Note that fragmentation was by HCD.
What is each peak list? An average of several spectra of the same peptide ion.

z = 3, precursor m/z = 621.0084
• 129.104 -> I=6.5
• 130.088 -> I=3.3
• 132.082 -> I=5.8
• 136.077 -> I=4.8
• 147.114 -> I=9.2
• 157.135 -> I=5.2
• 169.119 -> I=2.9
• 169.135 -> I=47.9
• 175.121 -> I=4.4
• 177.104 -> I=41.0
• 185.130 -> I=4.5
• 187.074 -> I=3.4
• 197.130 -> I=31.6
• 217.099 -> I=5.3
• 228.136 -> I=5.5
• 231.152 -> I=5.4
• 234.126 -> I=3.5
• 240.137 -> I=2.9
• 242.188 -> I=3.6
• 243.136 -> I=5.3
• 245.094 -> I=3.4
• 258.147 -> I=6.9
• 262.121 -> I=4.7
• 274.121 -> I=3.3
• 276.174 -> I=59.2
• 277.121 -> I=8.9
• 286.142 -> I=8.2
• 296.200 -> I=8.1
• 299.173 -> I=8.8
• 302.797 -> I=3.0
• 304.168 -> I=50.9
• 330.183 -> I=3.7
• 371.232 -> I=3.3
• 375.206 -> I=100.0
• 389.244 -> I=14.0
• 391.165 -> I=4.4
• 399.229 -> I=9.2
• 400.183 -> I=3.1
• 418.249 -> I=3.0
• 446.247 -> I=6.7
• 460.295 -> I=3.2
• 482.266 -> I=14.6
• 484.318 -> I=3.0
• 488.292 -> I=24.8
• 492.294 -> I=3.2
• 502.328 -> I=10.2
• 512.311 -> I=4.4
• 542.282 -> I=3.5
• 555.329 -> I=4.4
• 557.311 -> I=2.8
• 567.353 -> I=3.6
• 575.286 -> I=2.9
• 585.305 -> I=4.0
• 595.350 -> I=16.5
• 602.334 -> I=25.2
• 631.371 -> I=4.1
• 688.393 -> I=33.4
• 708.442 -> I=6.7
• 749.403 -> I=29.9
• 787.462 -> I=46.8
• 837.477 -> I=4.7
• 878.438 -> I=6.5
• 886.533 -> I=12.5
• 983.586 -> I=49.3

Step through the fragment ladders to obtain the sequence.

For the precursor at m/z 621.0084 in charge state 3+, the neutral mass is 1860.003 Da.

For the y series, read from the C-terminus and start from water plus a proton (19.018):
y1 147.114: +128.096 = K
y3 389.244: +242.130 = a mass that would fit E + L/I, or K + N
y4 502.328: +113.084 = L/I
y5 631.371: +129.043 = E
y6 688.393: +57.022 = G
y7 787.462: +99.069 = V
y8 886.533: +99.071 = V
y9 983.586: +97.053 = P
MH+ minus the last y ion: 877.42 = an unassigned stretch

b series from the N-terminal end, starting value H+ (1.007):
b2 304.168: +303.161 = a mass that would fit F + R
b3 375.206: +71.038 = A
b4 488.292: +113.086 = L/I
b5 602.334: +114.042 = N
b6 749.403: +147.069 = F

The complement of y 983.586 lies 129.03 from b 749.403: E

Result: <gap 303.161>ALNFEPVVGEL<gap 242.130>K, incomplete where a mass is shown. L stands for leucine or isoleucine, which have the same mass.

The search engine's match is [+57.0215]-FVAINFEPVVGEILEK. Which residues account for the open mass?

[+57.0215]-FV weighs 303.158, for the gap of 303.161.
LE weighs 242.127, for the gap of 242.130.
The whole peptide comes to 1860.003 Da, against 1860.003 measured.

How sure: 99%
Labelled peaks: 129.104 = y1-18; 130.088 = y1-17; 147.114 = y1; 157.135 = AI-28 internal; 169.135 = PV-28 internal; 177.104 = a1; 185.130 = AI internal; 187.074 = GE internal; 197.130 = PV internal; 228.136 = IN internal; 234.126 = NF-28 internal; 243.136 = EI internal; 258.147 = y2-18; 262.121 = NF internal; 276.174 = a2; 277.121 = FE internal; 286.142 = VGE internal; 296.200 = PVV internal; 299.173 = AIN internal; 304.168 = b2; 371.232 = y3-18; 375.206 = b3; 389.244 = y3; 391.165 = NFE internal; 399.229 = VGEI internal; 446.247 = AINF internal; 460.295 = a4; 482.266 = PVVGE internal; 484.318 = y4-18; 488.292 = b4; 492.294 = y9^2+; 502.328 = y4; 585.305 = b5-17; 595.350 = PVVGEI internal; 602.334 = b5; 631.371 = y5; 688.393 = y6; 749.403 = b6; 787.462 = y7; 886.533 = y8; 983.586 = y9